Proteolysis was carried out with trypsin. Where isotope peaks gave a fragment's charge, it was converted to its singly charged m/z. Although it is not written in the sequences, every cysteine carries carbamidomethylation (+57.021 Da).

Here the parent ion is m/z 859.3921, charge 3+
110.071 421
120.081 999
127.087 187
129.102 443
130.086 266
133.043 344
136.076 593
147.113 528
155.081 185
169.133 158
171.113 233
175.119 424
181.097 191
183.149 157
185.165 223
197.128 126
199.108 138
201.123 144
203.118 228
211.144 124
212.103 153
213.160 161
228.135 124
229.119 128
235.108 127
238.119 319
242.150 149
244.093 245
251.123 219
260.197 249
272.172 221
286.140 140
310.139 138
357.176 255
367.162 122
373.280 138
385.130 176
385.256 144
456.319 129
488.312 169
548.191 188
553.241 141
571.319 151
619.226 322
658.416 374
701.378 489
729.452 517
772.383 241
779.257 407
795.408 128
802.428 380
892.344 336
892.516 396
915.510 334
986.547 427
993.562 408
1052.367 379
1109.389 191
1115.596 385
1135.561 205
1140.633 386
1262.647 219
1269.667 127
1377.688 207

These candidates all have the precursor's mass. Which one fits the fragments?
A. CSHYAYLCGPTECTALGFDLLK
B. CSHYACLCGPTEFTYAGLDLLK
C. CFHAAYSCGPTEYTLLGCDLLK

It's B: CSHYACLCGPTEFTYAGLDLLK. Matched b and y ions by option: 7 for A, 17 for B and 4 for C.

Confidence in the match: 0.99
Peak assignments: 120.081 imm(F), 136.076 imm(Y), 147.113 y1, 729.452 y7, 129.102 y1-H2O, 110.071 imm(H), 993.562 y9, 779.257 b6, 892.516 y8, 1140.633 y10, 1052.367 b8, 658.416 y6, 133.043 a1, 892.344 b7, 619.226 b5, 130.086 y1-NH3, 357.176 internal-AGLD, 260.197 y2, 171.113 internal-GL, 181.097 internal-PT-H2O, 1109.389 b9, 548.191 b4, 127.087 internal-GP-CO, 155.081 internal-GP, 385.130 b3, 488.312 y4, 242.150 internal-AGL, 201.123 internal-LD-CO, 286.140 internal-GLD, 199.108 internal-PT, 373.280 y3, 229.119 internal-LD, 235.108 internal-YA, 1269.667 y11